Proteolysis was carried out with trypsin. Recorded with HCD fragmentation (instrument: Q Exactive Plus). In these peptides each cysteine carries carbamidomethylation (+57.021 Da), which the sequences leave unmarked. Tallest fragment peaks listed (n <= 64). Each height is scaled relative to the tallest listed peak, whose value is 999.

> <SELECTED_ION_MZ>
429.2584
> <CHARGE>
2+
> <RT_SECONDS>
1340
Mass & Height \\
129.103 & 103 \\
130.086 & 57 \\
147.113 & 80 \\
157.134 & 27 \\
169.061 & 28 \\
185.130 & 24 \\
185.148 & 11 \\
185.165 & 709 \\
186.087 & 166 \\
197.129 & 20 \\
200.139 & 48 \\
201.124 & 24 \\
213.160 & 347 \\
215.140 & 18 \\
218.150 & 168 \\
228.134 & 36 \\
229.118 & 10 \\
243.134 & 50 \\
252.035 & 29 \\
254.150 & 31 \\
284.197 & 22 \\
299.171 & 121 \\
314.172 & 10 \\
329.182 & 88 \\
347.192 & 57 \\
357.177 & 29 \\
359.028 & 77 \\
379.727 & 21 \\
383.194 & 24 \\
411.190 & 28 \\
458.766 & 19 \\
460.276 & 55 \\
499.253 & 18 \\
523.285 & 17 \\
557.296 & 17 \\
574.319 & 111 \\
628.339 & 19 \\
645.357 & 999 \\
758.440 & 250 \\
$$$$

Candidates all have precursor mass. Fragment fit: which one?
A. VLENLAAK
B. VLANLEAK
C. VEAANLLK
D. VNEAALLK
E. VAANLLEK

B

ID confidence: 99%
What each peak is: y6 at 645.36 | a2 at 185.17 | b2 at 213.16 | y7 at 758.44 | y2 at 218.15 | internal AN at 186.09 | internal LAN at 299.17 | y5 at 574.32 | y1-H2O at 129.10 | y3-H2O at 329.18 | y1 at 147.11 | y3 at 347.19 | y1-NH3 at 130.09 | y4 at 460.28 | internal LE at 243.13 | y2-H2O at 200.14 | internal NL at 228.13 | internal NLE at 357.18 | internal LA-CO at 157.13 | internal LA at 185.13 | y2-NH3 at 201.12 | b3 at 284.20 | y7++ at 379.73 | internal LE-CO at 215.14 | y5-NH3 at 557.30 | internal LEA at 314.17